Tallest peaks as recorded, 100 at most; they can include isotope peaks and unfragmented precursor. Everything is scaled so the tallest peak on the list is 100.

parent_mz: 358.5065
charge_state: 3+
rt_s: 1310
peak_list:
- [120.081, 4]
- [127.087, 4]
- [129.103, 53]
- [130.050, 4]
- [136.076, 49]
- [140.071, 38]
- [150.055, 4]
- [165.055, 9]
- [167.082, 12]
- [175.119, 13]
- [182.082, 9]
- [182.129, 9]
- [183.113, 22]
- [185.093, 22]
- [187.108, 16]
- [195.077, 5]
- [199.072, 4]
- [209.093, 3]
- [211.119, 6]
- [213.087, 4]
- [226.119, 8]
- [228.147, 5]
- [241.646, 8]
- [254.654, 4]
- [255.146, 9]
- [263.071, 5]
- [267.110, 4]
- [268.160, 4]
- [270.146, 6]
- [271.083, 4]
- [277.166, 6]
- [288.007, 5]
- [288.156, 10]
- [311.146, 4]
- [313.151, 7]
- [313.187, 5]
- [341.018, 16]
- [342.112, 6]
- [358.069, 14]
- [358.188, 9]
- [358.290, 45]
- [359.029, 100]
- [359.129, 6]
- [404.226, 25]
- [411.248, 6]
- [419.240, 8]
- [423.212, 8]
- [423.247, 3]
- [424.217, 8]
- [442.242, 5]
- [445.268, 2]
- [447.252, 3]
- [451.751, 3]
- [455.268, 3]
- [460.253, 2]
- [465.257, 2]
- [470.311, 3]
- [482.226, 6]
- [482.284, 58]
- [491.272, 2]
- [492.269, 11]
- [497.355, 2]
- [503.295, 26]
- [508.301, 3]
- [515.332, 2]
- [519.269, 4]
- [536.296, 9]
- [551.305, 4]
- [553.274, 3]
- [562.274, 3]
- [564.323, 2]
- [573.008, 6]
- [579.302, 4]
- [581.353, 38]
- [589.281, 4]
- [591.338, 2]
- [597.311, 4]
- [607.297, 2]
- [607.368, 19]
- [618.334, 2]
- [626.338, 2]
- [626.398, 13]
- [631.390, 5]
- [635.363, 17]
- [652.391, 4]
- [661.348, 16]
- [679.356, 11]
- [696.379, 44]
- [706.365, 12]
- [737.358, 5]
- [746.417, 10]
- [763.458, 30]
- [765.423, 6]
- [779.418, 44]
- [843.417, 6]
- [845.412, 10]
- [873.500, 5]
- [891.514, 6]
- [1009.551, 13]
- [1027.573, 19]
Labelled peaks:
y2 +HV 255.146
y3 +R 411.248
y4 +A 482.284
y4++ 241.646
y5 +V 581.353
y6 +D 696.379
y7 +M(ox) 843.417
y4-NH3 465.257
y5-NH3 564.323
y6-NH3 679.356
y7-CH4SO 779.418
b2-H2O 213.087
Putative IDs:
1) ETM(ox)DVARHV	0.99
Molecular formula: C43H72N14O16S
Theoretical neutral mass: 1072.4971 Da
Error: +0.5 ppm
Share of listed intensity explained: 20%
Backbone bonds with an ion: 6 of 8
Organism: Homo sapiens
Precursor neutral mass: 1072.498 Da
Order not shown by the fragments: E1-T2, H8-V9

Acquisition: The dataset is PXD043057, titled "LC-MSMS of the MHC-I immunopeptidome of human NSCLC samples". The material is from Homo sapiens. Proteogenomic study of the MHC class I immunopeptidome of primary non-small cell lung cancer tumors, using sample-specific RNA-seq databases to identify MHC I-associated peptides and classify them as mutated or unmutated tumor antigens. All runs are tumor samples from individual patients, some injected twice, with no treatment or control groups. The sample: material: lung tumor tissue; clinical group: non-small cell lung carcinoma; extract: MHC class I immunoprecipitation (W6/32), eluted peptides. Enzyme field: none; sample not digested. Analysis was carried out on orbitrap.